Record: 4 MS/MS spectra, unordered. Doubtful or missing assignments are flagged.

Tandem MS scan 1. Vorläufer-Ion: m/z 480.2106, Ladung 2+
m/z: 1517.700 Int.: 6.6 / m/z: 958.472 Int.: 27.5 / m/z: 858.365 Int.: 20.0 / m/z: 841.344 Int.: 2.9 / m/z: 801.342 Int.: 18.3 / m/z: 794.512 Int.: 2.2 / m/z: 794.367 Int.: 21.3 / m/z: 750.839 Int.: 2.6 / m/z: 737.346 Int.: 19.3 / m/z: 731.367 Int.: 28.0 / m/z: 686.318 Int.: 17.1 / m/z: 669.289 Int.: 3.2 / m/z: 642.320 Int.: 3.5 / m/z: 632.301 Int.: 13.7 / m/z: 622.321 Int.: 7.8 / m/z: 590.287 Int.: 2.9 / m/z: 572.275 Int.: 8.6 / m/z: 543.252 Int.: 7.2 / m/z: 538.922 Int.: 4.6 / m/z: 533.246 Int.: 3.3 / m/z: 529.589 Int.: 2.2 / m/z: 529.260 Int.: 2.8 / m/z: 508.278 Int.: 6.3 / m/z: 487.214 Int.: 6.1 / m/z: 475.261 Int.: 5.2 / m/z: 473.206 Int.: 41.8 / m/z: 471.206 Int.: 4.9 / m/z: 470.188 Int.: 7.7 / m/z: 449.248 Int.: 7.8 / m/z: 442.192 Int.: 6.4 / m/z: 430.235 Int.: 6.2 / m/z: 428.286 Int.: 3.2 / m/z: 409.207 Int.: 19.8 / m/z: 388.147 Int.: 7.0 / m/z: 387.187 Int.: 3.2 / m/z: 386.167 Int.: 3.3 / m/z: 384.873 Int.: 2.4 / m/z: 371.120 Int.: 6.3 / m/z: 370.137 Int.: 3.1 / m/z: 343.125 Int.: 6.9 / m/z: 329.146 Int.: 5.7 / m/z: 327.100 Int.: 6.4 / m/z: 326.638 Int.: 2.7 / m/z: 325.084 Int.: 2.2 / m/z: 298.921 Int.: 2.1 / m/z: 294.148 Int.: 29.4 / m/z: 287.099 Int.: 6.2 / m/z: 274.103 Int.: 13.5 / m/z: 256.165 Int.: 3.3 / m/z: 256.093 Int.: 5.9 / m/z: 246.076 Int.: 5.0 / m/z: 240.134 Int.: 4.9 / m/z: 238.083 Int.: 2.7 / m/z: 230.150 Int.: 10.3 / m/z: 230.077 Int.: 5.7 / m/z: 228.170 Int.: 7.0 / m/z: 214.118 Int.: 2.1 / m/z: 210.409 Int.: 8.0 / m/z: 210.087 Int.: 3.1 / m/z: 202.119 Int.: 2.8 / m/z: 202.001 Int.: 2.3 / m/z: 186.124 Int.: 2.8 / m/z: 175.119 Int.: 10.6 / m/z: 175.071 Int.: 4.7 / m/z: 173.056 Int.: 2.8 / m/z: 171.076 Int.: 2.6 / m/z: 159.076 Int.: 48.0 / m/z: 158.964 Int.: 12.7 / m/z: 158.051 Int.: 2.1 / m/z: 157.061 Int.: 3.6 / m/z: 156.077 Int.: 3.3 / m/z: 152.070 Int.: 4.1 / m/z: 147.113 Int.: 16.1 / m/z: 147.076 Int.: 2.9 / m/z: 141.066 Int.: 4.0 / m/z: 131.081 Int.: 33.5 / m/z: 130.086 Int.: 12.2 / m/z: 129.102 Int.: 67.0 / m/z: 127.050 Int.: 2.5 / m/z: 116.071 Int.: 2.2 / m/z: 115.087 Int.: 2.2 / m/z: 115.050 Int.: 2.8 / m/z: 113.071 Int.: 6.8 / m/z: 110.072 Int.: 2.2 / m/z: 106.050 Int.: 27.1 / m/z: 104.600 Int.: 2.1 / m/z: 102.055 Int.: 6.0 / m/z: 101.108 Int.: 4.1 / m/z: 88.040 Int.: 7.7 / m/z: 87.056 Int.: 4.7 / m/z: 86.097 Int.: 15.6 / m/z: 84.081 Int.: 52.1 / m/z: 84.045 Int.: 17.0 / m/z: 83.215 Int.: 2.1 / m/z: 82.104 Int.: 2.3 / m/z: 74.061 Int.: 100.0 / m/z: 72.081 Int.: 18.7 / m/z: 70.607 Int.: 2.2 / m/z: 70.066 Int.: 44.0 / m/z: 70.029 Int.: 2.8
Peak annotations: [(74.061, "a1"), (129.102, "y1-H2O"), (84.081, "K-NH3 immonium"), (159.076, "b2"), (473.206, "y3"), (131.081, "a2"), (858.365, "y7"), (72.081, "V immonium"), (801.342, "y6"), (686.318, "y5"), (147.113, "y1"), (274.103, "b3"), (130.086, "y1-NH3"), (572.275, "y4"), (470.188, "b5-NH3"), (88.040, "D immonium"), (388.147, "b4"), (371.120, "b4-NH3"), (287.099, "int(GDN)"), (487.214, "b5"), (256.093, "b3-H2O"), (329.146, "int(DNV)"), (471.206, "precursor-H2O²⁺"), (87.056, "N immonium"), (101.108, "K immonium"), (141.066, "b2-H2O"), (386.167, "int(GDNV)"), (669.289, "y5-NH3"), (370.137, "b4-H2O"), (841.344, "y7-NH3")]
Likeliest peptide: TGDNVYM[Dioxidation]K, probability 0.90
Explained intensity: 52%
Bonds covered: 6 of 7

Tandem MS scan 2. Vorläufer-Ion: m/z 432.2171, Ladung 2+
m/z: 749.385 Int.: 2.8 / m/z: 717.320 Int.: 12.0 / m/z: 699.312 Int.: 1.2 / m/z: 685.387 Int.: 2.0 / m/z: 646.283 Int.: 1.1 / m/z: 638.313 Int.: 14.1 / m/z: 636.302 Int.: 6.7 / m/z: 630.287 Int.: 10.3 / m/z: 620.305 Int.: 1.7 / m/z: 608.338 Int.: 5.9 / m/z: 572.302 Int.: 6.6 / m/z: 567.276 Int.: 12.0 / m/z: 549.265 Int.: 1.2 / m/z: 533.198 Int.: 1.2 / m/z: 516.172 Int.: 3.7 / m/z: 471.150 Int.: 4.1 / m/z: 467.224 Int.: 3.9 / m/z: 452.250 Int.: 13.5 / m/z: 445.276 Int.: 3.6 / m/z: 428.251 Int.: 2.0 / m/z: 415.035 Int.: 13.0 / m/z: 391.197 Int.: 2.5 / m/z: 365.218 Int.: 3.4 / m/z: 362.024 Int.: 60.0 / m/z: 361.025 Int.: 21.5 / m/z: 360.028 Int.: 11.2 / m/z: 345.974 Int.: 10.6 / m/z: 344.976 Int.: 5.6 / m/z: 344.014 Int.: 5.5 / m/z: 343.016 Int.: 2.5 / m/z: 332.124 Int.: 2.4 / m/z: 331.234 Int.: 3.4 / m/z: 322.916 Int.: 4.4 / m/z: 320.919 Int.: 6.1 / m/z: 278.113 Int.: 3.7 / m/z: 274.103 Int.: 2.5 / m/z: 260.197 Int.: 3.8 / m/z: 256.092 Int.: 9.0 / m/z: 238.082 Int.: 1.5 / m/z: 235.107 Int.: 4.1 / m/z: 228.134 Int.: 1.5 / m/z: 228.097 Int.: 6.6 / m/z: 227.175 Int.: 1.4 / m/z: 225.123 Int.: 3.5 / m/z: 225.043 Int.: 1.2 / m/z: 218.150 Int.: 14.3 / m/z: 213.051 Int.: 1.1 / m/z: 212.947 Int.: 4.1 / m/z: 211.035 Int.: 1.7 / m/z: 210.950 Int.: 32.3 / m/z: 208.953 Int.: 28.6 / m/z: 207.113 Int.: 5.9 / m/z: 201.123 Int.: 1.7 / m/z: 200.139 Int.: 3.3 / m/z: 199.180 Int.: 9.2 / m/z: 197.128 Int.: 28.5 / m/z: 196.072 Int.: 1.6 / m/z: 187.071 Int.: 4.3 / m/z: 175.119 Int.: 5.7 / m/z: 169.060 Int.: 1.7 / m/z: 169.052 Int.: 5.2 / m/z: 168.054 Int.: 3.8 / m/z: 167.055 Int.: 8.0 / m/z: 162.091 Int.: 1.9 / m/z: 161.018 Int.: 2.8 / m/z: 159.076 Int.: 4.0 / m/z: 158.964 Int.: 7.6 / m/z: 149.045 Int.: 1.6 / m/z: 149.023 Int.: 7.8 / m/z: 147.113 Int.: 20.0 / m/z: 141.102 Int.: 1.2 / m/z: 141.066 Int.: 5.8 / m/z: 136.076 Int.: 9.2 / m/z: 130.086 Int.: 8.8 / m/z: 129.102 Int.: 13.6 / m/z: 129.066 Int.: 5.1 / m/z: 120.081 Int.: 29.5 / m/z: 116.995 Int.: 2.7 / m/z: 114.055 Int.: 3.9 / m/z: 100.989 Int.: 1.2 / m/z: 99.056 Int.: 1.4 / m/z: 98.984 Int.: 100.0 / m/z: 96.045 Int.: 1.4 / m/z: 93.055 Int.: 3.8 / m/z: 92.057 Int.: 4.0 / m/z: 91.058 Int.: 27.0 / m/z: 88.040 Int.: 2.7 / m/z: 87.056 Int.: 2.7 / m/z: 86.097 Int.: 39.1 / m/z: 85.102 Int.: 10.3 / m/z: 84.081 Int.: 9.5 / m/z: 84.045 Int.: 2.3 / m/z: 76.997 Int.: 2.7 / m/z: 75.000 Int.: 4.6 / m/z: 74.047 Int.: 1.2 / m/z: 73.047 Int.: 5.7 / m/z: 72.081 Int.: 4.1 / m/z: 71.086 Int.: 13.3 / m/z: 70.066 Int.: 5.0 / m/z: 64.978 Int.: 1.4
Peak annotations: [(86.097, "L/I immonium"), (147.113, "y1"), (218.150, "y2"), (129.102, "y1-H2O"), (717.320, "b6"), (84.081, "K-NH3 immonium"), (136.076, "Y immonium"), (256.092, "b2"), (130.086, "y1-NH3"), (228.097, "a2"), (608.338, "y5"), (114.055, "a1"), (516.172, "b4-NH3"), (445.276, "y4"), (331.234, "y3"), (200.139, "y2-H2O"), (87.056, "N immonium"), (88.040, "D immonium"), (428.251, "y4-NH3"), (201.123, "y2-NH3"), (238.082, "b2-H2O"), (533.198, "b4"), (699.312, "b6-H2O"), (646.283, "b5")]
Likeliest peptide: [Delta:H(2)C(2)]-DNYNLAK, probability 0.70

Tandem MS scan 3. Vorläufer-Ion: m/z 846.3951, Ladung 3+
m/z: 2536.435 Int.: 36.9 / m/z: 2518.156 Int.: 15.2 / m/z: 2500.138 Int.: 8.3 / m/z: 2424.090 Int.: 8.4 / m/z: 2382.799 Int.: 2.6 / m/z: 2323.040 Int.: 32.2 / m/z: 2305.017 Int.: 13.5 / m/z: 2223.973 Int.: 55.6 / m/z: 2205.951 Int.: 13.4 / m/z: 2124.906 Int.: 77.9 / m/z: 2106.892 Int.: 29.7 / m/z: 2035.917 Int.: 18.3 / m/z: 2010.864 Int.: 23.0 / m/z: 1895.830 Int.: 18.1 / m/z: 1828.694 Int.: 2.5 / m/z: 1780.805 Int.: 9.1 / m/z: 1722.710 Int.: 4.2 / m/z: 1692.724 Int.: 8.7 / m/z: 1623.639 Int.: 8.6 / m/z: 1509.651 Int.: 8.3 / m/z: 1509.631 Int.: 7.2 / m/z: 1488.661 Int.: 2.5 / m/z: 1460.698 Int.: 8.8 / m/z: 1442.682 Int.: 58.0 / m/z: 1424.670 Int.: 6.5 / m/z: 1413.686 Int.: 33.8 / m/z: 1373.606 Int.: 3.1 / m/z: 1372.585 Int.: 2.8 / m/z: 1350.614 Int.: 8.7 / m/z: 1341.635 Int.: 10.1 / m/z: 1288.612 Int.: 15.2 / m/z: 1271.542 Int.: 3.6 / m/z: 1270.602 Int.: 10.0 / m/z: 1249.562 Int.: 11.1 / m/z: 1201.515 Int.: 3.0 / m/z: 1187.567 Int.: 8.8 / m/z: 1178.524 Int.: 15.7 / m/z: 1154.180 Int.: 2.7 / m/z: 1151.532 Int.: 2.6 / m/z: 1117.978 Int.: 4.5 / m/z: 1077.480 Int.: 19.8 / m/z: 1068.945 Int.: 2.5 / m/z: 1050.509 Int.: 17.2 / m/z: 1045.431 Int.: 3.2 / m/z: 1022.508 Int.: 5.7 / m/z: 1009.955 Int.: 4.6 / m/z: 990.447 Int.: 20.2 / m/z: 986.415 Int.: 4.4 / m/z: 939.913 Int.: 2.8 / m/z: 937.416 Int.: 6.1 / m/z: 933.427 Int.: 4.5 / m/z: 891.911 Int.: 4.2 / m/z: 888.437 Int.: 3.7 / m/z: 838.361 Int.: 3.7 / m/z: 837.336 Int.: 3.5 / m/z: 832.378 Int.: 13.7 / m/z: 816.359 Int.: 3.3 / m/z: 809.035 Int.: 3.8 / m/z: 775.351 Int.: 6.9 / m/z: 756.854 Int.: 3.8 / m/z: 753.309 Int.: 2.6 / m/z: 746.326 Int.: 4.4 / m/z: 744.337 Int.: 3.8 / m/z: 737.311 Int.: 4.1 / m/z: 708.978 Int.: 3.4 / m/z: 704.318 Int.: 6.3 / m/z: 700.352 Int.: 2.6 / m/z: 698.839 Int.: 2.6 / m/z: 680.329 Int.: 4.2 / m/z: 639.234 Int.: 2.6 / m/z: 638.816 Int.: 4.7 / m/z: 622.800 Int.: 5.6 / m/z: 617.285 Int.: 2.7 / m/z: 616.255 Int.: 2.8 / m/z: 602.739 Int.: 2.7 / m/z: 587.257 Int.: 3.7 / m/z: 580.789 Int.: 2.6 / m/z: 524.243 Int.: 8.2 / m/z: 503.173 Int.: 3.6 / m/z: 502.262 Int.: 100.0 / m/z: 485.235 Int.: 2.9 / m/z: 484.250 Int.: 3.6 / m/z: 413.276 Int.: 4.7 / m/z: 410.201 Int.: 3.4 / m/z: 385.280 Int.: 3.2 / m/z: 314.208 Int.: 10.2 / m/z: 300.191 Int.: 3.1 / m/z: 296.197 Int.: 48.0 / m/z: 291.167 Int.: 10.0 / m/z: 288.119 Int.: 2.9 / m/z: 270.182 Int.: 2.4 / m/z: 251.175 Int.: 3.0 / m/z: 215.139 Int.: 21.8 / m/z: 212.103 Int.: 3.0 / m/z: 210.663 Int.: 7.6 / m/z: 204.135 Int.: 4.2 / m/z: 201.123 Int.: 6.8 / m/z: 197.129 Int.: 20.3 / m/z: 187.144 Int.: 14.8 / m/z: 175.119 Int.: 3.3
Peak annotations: [(502.262, "y5"), (2124.906, "y22"), (1442.682, "b14-H2O"), (2223.973, "y23"), (296.197, "b3-H2O"), (2323.040, "y24"), (2106.892, "y22-H2O"), (2010.864, "y21"), (215.139, "b2"), (197.129, "b2-H2O"), (990.447, "y11"), (1077.480, "y12"), (2035.917, "b21"), (1895.830, "y20"), (1050.509, "b10"), (1178.524, "y13"), (1288.612, "b12"), (187.144, "a2"), (832.378, "y9"), (2305.017, "y24-H2O"), (2205.951, "y23-H2O"), (1249.562, "y14"), (314.208, "b3"), (1341.635, "b13-H2O"), (1270.602, "b12-H2O"), (291.167, "y3"), (1460.698, "b14"), (1187.567, "b11"), (1350.614, "y15"), (2424.090, "y25"), (775.351, "y8"), (201.123, "int(TV)"), (704.318, "y7"), (937.416, "b9"), (1022.508, "a10"), (413.276, "b4"), (1009.955, "b21-NH3²⁺"), (933.427, "y10"), (204.135, "y2"), (680.329, "b13²⁺"), (744.337, "y16²⁺"), (484.250, "y5-H2O"), (385.280, "a4"), (300.191, "int(TVV)"), (212.103, "int(PN)"), (485.235, "y5-NH3"), (939.913, "y20-NH3²⁺"), (617.285, "y6")]
Likeliest peptide: LTVVNDDSAIHTATSGTGASDPNSGK and a sodium ion in place of a proton (+21.982 Da), position not fixed by the fragments, probability 0.90

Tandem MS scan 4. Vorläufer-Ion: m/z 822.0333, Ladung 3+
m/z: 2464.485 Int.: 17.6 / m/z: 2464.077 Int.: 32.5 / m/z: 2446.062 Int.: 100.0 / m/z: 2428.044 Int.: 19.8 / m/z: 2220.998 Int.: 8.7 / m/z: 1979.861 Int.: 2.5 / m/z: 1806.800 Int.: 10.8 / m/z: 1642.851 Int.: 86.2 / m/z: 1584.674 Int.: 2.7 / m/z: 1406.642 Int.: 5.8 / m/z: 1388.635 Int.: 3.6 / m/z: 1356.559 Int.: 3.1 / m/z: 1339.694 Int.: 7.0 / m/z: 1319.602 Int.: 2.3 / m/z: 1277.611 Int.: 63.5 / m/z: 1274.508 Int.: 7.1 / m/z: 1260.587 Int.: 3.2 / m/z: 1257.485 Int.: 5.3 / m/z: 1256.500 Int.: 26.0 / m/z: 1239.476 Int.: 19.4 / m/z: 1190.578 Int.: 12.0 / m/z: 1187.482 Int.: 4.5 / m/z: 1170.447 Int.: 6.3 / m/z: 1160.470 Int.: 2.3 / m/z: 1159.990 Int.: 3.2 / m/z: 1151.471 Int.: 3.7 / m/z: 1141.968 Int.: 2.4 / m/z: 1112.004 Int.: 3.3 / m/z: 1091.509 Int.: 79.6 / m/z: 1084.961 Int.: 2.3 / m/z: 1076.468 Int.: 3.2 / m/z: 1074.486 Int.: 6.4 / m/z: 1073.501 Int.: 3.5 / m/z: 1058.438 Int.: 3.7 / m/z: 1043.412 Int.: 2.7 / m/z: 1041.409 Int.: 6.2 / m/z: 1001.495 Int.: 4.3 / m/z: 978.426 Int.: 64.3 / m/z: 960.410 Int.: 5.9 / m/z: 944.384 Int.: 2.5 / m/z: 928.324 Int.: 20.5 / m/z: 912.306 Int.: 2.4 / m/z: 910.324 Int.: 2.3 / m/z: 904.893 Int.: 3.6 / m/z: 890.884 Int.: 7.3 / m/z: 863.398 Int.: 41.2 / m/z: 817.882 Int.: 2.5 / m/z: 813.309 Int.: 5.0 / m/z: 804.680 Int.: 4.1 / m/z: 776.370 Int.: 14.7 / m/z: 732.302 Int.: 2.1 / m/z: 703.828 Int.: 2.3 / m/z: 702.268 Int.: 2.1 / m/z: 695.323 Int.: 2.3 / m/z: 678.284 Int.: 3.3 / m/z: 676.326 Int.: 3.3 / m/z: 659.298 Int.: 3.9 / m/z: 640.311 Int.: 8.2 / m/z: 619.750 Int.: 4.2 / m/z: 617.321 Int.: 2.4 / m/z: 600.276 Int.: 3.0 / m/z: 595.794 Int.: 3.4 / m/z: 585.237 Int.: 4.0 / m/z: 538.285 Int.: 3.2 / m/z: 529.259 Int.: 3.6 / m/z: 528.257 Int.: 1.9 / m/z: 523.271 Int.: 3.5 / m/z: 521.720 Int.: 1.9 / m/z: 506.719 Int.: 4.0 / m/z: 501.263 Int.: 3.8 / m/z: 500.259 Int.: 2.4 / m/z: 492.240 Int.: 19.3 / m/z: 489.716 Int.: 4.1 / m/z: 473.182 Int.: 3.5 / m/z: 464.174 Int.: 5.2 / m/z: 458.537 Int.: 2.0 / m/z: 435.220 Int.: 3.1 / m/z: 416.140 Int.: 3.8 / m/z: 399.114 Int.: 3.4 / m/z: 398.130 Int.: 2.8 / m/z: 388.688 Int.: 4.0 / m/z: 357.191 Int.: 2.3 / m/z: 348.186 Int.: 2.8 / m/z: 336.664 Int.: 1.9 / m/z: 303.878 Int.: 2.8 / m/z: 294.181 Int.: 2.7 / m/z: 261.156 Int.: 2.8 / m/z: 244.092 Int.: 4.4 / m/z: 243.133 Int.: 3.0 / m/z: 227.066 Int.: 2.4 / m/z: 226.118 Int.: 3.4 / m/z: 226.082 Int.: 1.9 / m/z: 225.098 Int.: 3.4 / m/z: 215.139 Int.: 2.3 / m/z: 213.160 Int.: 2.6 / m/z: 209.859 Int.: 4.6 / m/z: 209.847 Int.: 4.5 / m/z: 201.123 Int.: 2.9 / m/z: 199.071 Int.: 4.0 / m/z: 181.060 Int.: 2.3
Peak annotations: [(1091.509, "y10"), (978.426, "y9"), (1277.611, "y12"), (863.398, "y8"), (2464.077, "precursor"), (1256.500, "b12-H2O"), (928.324, "b9-NH3"), (492.240, "y5"), (776.370, "y7"), (1190.578, "y11"), (1806.800, "y17"), (2220.998, "y21"), (1274.508, "b12"), (1074.486, "y10-NH3"), (1170.447, "b11-NH3"), (1041.409, "b10-NH3"), (960.410, "y9-H2O"), (1406.642, "y13"), (1257.485, "b12-NH3"), (464.174, "b9-H2O²⁺"), (1187.482, "b11"), (244.092, "b2"), (489.716, "y9²⁺"), (585.237, "b11-H2O²⁺"), (388.688, "y7²⁺"), (416.140, "b4"), (1058.438, "b10"), (1388.635, "y13-H2O"), (1073.501, "y10-H2O"), (473.182, "b9²⁺"), (225.098, "int(SH)"), (595.794, "y11²⁺"), (399.114, "b4-NH3"), (678.284, "b13-H2O²⁺"), (1260.587, "y12-NH3"), (1356.559, "b13-NH3"), (435.220, "y4"), (243.133, "int(IE)"), (261.156, "y2"), (398.130, "b4-H2O"), (348.186, "y3"), (1584.674, "b15-NH3"), (213.160, "int(VL)"), (817.882, "y15²⁺"), (227.066, "b2-NH3"), (215.139, "int(IE-CO)"), (703.828, "y13²⁺"), (695.323, "y13-NH3²⁺"), (226.082, "b2-H2O")]
Likeliest peptide: QN[Deamidated]GDNKGDDIESVLDSHFGSSNK, probability 0.99
Explained intensity: 57%
Bonds covered: 16 of 22

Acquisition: The sample was taken from Nitrososphaera viennensis EN76. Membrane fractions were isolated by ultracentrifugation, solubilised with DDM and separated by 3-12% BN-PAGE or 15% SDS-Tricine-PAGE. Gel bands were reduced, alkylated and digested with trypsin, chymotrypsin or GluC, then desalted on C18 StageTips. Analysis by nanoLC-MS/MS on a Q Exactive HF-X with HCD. Enzyme used for proteolysis: trypsin. Processing: isotope clusters collapsed and converted to charge 1; other peaks left as measured.